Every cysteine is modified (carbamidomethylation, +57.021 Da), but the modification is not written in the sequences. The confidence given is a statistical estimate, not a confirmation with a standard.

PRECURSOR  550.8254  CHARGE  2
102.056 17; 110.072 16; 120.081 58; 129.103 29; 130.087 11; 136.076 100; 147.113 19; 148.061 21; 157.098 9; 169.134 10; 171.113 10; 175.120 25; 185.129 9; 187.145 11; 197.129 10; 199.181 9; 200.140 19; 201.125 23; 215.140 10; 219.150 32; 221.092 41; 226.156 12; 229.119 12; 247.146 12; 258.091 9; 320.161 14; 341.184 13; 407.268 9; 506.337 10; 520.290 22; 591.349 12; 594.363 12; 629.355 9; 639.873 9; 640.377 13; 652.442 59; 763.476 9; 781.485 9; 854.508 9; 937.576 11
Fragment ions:
147.113,y1
652.442,y6
781.485,y7
937.576,y9
221.092,b2
320.161,b3
129.103,y1-H2O
130.087,y1-NH3
763.476,y7-H2O
407.268,internal-PPVL
506.337,internal-PPVLV
102.056,imm(E)
136.076,imm(Y)
Potential peptides:
- YGVEPPVLVK: 99%
Precursor mass error: +7.7 ppm; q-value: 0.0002; From protein: GAS2-like protein 3 (GAS2L3, Q86XJ1); Residues: 171-180; Observed mass: 1099.636 Da

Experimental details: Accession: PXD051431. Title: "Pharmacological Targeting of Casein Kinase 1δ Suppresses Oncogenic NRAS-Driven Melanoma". Sample organism: Homo sapiens. The study asks how oncogenic NRAS Q61 mutants are stabilised in melanoma and identifies CK1δ and the deubiquitinase USP46 as regulators. Tandem affinity purification coupled to mass spectrometry was used to find interactors of FLAG-S-tagged NRAS Q61R and USP46, compared with an empty vector control, in melanoma cells. Sample details: strain: SK-MEL-103; material: cells; treatment: bait: FLAG-S-NRAS Q61R; extract: tandem affinity purification (anti-FLAG then S-protein). Peptides were generated by digestion with trypsin. Instrument used: Q Exactive. Fragmentation used: HCD.